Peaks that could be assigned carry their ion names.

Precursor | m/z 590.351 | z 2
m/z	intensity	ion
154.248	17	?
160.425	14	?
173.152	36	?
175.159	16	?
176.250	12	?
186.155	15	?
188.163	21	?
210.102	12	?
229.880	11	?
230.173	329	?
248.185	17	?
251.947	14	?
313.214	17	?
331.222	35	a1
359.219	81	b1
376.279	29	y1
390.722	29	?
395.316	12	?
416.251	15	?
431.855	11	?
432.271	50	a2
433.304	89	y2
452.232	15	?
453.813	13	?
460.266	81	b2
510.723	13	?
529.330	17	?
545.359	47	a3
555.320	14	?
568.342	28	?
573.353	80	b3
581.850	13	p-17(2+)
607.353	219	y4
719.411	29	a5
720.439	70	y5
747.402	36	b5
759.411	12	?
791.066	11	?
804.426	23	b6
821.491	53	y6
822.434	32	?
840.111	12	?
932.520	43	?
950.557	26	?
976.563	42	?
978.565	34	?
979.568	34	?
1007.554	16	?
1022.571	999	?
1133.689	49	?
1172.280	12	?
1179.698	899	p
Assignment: [TMT6plex]-ETISSGK[TMT6plex]
Estimated probability: 45%
Other candidates: [TMT6plex]-ETLSSGK[TMT6plex] (45%)
Neutral mass: 1178.687 Da

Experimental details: Sample from Mus musculus. Sample details: material: brain myelin; mixed conditions: wild type and FA2H knockout at 6, 13 and 17 months. Protease: trypsin. Instrument used: LTQ Orbitrap Velos. The peak lists were processed by MaxQuant, which moves fragments of known charge to their 1+ m/z.